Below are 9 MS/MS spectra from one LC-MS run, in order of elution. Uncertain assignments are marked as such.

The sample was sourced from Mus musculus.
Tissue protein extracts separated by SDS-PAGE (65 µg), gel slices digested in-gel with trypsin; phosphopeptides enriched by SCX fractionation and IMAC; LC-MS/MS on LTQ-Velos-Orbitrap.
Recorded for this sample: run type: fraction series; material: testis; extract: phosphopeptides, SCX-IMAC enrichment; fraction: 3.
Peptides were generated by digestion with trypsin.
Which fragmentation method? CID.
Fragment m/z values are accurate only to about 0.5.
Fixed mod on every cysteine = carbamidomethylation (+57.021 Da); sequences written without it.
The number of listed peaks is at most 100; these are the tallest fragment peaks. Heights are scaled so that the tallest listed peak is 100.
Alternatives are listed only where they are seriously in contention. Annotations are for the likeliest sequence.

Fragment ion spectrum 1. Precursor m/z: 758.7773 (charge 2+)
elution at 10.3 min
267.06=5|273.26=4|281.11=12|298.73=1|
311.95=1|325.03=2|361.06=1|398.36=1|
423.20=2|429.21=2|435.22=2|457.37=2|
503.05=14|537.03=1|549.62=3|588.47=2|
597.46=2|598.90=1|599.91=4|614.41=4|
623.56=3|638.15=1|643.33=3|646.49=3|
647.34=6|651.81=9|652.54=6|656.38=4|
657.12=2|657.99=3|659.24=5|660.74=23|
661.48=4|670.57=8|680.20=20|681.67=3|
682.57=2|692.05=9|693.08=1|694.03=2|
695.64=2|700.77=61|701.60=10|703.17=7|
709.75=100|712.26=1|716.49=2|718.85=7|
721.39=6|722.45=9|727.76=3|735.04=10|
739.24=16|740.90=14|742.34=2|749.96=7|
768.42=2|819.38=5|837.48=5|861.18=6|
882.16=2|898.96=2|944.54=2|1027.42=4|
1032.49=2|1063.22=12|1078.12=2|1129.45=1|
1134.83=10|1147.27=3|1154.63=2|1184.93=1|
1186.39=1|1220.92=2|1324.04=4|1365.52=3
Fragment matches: [(457.37, "b5-H3PO4"), (656.38, "b6"), (680.20, "y6"), (709.75, "precursor-H3PO4++"), (739.24, "b7-H3PO4"), (819.38, "b7-H2O"), (861.18, "y7"), (1063.22, "y9"), (1147.27, "b11-H3PO4")]
Leading candidate: S[+79.9663]KSATTT[+79.9663]PSGS[+79.9663]PR
Assignment confidence: weak, 45%
Alternatives: SKS[+79.9663]ATTT[+79.9663]PSGS[+79.9663]PR (very weak, 30%); something else (very weak, 25%)
The peaks do not settle the modification site.

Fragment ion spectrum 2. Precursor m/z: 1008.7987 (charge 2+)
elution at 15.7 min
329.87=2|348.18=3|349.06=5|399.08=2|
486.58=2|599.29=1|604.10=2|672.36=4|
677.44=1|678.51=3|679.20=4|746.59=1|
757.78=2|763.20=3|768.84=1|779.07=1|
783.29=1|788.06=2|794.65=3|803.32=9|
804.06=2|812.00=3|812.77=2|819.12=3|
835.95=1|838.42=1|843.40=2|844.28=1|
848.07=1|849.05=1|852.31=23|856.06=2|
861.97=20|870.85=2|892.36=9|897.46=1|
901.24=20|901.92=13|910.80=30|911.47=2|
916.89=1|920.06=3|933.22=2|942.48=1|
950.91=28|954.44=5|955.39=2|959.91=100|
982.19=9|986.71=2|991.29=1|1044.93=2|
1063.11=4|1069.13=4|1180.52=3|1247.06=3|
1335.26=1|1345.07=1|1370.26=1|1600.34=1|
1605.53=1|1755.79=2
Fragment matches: [(399.08, "y3"), (672.36, "y6"), (819.12, "b7"), (852.31, "y15-H3PO4++"), (856.06, "y8-H3PO4"), (892.36, "y15-H2O++"), (901.24, "y15++"), (920.06, "a8"), (954.44, "y8"), (955.39, "y8 iso1"), (959.91, "precursor-H3PO4++"), (1063.11, "b9"), (1069.13, "y9"), (1180.52, "y10-H2O"), (1247.06, "b11-H3PO4")]
Leading candidate: SQPS[+79.9663]S[+79.9663]GDEDS[+79.9663]DDASSHR
Assignment confidence: weak, 45%
Alternatives: S[+79.9663]QPSS[+79.9663]GDEDS[+79.9663]DDASSHR (very weak, 20%); S[+79.9663]QPS[+79.9663]SGDEDS[+79.9663]DDASSHR (very weak, 15%); something else (very weak, 20%)
The peaks do not settle the modification site.

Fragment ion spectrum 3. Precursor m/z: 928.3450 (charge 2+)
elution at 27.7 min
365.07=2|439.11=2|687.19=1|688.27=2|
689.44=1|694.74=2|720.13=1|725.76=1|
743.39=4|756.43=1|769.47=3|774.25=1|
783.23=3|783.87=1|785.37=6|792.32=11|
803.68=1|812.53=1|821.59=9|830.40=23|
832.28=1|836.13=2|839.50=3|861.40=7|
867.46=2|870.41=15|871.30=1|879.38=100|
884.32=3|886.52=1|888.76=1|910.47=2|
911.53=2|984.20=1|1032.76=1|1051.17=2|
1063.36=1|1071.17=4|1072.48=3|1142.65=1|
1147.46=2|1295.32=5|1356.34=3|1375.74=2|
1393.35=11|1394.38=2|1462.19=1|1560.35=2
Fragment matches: [(365.07, "b3-H3PO4"), (687.19, "b6-H3PO4"), (743.39, "b14-H3PO4++"), (774.25, "b7-H3PO4"), (783.23, "b14-H2O++"), (785.37, "b6"), (792.32, "b14++"), (871.30, "b8-H3PO4"), (879.38, "precursor-H3PO4++"), (1071.17, "y10"), (1295.32, "y13-H3PO4"), (1356.34, "b11"), (1393.35, "y13"), (1394.38, "y13 iso1")]
Leading candidate: S[+79.9663]KS[+79.9663]PPKSPEEEGAVSS[+79.9663]
Assignment confidence: moderate, 65%
Alternatives: S[+79.9663]KS[+79.9663]PPKSPEEEGAVS[+79.9663]S (very weak, 20%); something else (very weak, 15%)
The peaks do not settle the modification site.

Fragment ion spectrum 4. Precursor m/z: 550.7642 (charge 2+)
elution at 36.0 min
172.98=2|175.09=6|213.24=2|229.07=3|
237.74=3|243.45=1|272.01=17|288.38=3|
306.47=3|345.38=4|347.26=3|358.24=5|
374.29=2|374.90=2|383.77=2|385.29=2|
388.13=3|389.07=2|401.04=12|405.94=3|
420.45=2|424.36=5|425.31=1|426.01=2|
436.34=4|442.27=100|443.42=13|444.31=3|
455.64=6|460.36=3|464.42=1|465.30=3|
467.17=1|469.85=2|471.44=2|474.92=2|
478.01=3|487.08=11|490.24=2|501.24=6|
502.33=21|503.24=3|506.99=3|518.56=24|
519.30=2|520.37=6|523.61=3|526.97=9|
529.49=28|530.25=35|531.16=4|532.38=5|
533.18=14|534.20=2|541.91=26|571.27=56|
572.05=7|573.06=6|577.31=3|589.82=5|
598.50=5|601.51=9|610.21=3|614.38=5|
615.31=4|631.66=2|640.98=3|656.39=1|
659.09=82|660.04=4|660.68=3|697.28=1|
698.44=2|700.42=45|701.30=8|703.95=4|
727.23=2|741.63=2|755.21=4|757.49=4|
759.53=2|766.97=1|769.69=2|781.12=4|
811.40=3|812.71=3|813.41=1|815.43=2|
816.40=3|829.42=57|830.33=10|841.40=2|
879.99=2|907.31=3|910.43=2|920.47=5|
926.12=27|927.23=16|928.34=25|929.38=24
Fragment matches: [(172.98, "b1"), (175.09, "y1"), (272.01, "b2"), (401.04, "b3"), (442.27, "y4"), (443.42, "y4 iso1"), (530.25, "b4"), (531.16, "b4 iso1"), (541.91, "precursor-H2O++"), (571.27, "y5"), (659.09, "b5"), (660.04, "b5 iso1"), (700.42, "y6"), (701.30, "y6 iso1"), (811.40, "y7-H2O"), (829.42, "y7"), (830.33, "y7 iso1"), (910.43, "y8-H2O"), (926.12, "b8"), (927.23, "b8 iso1"), (928.34, "y8")]
Leading candidate: [+43.0058]-EVEEEPGLR
Assignment confidence: strong, 90%
Alternatives: nothing close

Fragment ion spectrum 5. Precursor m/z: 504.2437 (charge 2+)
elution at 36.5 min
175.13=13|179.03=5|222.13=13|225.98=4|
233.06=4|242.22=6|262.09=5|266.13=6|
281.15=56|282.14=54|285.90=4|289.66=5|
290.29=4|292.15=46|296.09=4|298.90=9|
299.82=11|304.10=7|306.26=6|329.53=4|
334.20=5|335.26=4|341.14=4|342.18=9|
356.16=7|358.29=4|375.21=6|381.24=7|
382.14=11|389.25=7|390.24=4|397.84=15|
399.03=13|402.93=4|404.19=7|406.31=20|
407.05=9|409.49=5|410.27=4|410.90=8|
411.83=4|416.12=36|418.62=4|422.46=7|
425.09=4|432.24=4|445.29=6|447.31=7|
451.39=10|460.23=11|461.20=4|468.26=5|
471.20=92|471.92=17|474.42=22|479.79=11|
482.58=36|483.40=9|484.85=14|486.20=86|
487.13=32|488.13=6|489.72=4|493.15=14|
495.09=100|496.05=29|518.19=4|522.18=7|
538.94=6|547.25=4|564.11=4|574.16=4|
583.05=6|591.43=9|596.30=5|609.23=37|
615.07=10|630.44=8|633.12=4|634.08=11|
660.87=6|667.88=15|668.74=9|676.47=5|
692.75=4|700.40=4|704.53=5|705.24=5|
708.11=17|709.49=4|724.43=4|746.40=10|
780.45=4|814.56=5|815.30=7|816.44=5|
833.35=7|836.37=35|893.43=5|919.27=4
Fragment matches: [(175.13, "y1"), (304.10, "y2"), (382.14, "b3-NH3"), (468.26, "b4-H2O"), (486.20, "b4"), (487.13, "b4 iso1"), (495.09, "precursor-H2O++"), (522.18, "y4"), (609.23, "y5"), (815.30, "b7-H2O"), (833.35, "b7"), (836.37, "y7")]
Leading candidate: [+43.0058]-QQVSAFER
Assignment confidence: moderate, 80%
Alternatives: something else (very weak, 20%)

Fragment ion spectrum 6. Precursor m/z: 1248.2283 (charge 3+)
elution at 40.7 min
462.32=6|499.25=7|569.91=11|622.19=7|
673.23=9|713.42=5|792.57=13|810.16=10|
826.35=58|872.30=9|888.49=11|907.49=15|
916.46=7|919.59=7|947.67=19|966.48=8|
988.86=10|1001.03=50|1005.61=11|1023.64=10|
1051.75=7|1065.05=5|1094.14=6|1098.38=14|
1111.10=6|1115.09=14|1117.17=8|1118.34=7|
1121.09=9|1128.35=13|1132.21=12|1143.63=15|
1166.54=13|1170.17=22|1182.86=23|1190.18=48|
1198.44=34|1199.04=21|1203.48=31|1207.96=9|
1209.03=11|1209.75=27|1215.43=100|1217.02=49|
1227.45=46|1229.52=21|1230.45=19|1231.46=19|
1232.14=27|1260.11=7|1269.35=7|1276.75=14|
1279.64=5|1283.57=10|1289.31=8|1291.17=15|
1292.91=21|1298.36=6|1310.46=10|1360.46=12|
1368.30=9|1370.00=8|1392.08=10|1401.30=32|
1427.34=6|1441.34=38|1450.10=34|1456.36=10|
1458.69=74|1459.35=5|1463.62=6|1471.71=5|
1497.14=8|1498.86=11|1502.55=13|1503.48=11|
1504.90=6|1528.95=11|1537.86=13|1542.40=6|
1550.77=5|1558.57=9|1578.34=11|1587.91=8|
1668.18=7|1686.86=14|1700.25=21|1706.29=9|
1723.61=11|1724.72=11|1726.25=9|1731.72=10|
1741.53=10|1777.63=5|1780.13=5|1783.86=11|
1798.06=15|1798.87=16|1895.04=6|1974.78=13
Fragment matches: [(826.35, "y8"), (907.49, "y9-H2O"), (1001.03, "y20++"), (1005.61, "y10-NH3 or b19++"), (1051.75, "y21++"), (1143.63, "y23++"), (1215.43, "precursor-H3PO4+++"), (1217.02, "b23-H2O++"), (1227.45, "b24-H3PO4++"), (1276.75, "b24++"), (1360.46, "b26++ or b27-H3PO4++"), (1450.10, "b28-H2O++ or b28-NH3++"), (1456.36, "b13"), (1458.69, "b28++"), (1502.55, "y15"), (1503.48, "y15 iso1"), (1528.95, "y30-H2O++"), (1537.86, "y30++"), (1542.40, "b31-H3PO4++"), (1723.61, "b16-H2O"), (1724.72, "b16-H2O iso1"), (1731.72, "y17"), (1741.53, "b16 or b34++")]
Leading candidate: MSQPGS[+79.9663]PS[+79.9663]PKTPTPSTPGDTQPNTPAPVPPAEDGIK isolated at M+1
Assignment confidence: very weak, 35%
Alternatives: MS[+79.9663]QPGSPS[+79.9663]PKTPTPSTPGDTQPNTPAPVPPAEDGIK isolated at M+1 (very weak, 20%); MSQPGS[+79.9663]PSPKT[+79.9663]PTPSTPGDTQPNTPAPVPPAEDGIK isolated at M+1 (very weak, 10%); MSQPGS[+79.9663]PSPKTPT[+79.9663]PSTPGDTQPNTPAPVPPAEDGIK isolated at M+1 (very weak, 5%); something else (very weak, 30%)
The peaks do not settle the modification site.

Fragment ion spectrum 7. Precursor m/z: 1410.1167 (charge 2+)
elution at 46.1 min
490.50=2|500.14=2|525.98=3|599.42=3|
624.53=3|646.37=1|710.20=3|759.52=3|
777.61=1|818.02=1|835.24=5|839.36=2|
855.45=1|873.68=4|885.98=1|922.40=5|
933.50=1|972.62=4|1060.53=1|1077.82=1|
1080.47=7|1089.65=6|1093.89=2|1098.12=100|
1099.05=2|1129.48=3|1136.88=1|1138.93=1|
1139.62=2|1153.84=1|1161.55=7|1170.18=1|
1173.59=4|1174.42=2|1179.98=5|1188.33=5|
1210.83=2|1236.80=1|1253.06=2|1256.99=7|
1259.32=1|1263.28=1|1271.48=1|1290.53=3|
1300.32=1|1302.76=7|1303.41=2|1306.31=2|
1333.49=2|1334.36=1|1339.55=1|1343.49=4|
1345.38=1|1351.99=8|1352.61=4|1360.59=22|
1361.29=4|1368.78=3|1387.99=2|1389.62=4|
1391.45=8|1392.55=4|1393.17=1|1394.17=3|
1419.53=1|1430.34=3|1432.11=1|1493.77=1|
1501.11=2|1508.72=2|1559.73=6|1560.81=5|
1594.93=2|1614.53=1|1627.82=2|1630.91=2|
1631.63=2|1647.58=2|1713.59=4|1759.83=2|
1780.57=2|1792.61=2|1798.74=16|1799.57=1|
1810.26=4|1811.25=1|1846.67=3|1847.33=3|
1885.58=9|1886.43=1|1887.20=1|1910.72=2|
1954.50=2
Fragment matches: [(599.42, "y5"), (759.52, "y6"), (835.24, "b8-H3PO4"), (873.68, "y7"), (922.40, "b9-H3PO4"), (972.62, "y8"), (1098.12, "y20++"), (1139.62, "y21-H3PO4++"), (1161.55, "b12-H3PO4"), (1173.59, "y10"), (1174.42, "y10 iso1"), (1253.06, "y22++"), (1290.53, "b13-H3PO4"), (1302.76, "y11"), (1559.73, "y13"), (1560.81, "y13 iso1"), (1627.82, "b15-H2O"), (1798.74, "y16"), (1799.57, "y16 iso1"), (1846.67, "b17"), (1885.58, "y17"), (1886.43, "y17 iso1")]
Leading candidate: ALEET[+79.9663]PPDSPAAEQENSVNCVDPLR isolated at M+1
Assignment confidence: very strong, 98%
Alternatives: nothing close

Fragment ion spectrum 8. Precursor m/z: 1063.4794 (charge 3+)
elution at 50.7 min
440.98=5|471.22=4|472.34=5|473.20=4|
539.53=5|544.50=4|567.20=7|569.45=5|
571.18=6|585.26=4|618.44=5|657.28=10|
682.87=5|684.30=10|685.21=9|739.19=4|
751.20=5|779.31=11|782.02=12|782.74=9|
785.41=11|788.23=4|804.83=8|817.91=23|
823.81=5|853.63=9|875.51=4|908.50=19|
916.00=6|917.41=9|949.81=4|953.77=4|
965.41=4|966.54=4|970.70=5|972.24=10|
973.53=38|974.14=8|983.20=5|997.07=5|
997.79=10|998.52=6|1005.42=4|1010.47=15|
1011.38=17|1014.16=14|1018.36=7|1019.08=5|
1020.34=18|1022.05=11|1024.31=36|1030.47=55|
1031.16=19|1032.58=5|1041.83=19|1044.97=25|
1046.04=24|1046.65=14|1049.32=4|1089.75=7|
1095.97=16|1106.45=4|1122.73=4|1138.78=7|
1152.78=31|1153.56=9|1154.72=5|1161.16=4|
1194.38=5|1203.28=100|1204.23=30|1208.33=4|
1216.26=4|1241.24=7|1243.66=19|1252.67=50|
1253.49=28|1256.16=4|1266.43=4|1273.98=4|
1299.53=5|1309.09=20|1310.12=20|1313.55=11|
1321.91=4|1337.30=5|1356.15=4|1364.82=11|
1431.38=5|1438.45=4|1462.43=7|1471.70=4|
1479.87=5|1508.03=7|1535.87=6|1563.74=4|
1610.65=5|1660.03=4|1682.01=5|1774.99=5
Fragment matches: [(440.98, "b4"), (544.50, "y5"), (585.26, "b6-H3PO4"), (657.28, "y6"), (684.30, "b7-H3PO4"), (785.41, "b8-H3PO4"), (917.41, "y17++"), (973.53, "y18++"), (998.52, "b9"), (1010.47, "y20-H3PO4++"), (1022.05, "y19-H2O++"), (1030.47, "precursor-H3PO4+++"), (1031.16, "y19++"), (1152.78, "y22++"), (1203.28, "y23++"), (1243.66, "y24-H2O++"), (1252.67, "y24++"), (1309.09, "y25++"), (1438.45, "y27++"), (1535.87, "y15-H3PO4"), (1610.65, "b16")]
Leading candidate: S[+79.9663]GSEEIVTDAGDLQAGTSLHGS[+79.9663]QELLANAR isolated at M+2
Assignment confidence: very weak, 35%
Alternatives: SGS[+79.9663]EEIVTDAGDLQAGTSLHGS[+79.9663]QELLANAR isolated at M+2 (very weak, 30%); SGS[+79.9663]EEIVTDAGDLQAGTSLHGS[+79.9663]Q[+0.9840]ELLANAR isolated at M+1 (very weak, 15%); SGS[+79.9663]EEIVTDAGDLQAGTSLHGS[+79.9663]QELLAN[+0.9840]AR isolated at M+1 (very weak, 10%)

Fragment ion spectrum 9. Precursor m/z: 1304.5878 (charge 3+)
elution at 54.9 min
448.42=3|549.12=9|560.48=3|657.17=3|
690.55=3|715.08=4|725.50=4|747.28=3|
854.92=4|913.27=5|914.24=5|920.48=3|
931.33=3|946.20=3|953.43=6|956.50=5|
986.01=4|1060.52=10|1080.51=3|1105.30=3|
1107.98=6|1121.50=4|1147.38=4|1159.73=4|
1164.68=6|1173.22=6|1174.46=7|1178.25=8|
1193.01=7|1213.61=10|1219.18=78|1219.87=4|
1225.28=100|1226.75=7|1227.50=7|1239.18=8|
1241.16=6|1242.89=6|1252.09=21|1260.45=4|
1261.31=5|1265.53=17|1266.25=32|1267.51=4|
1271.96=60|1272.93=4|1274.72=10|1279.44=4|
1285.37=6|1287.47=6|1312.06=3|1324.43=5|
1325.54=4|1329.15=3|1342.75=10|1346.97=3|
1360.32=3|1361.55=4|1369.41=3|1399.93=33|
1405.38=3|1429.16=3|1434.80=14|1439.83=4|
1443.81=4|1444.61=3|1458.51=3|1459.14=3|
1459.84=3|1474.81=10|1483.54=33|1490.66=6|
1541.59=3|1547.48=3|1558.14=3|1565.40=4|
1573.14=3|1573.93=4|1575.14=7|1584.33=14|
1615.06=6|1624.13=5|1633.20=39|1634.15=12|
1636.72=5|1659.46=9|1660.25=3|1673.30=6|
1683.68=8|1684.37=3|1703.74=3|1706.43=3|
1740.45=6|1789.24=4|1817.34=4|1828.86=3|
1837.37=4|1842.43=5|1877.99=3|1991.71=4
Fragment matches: [(549.12, "b6-H3PO4"), (931.33, "y7"), (1060.52, "y8"), (1178.25, "b23-H3PO4++"), (1213.61, "b24-H3PO4++"), (1225.28, "y33+++"), (1271.96, "precursor-H3PO4+++"), (1274.72, "y10"), (1399.93, "y25++"), (1483.54, "y26++"), (1490.66, "b28++"), (1573.93, "y13"), (1584.33, "y28++"), (1633.20, "y29++"), (1683.68, "y30++")]
Leading candidate: GT[+79.9663]PPLTPSDS[+79.9663]PQARPAASAMDEDALTLEELEEQQR isolated at M+1
Assignment confidence: weak, 45%
Alternatives: GT[+79.9663]PPLTPSDSPQ[+0.9840]ARPAAS[+79.9663]AMDEDALTLEELEEQQR (very weak, 25%); GT[+79.9663]PPLTPSDSPQARPAAS[+79.9663]AMDEDALTLEELEEQQR isolated at M+1 (very weak, 10%); something else (very weak, 20%)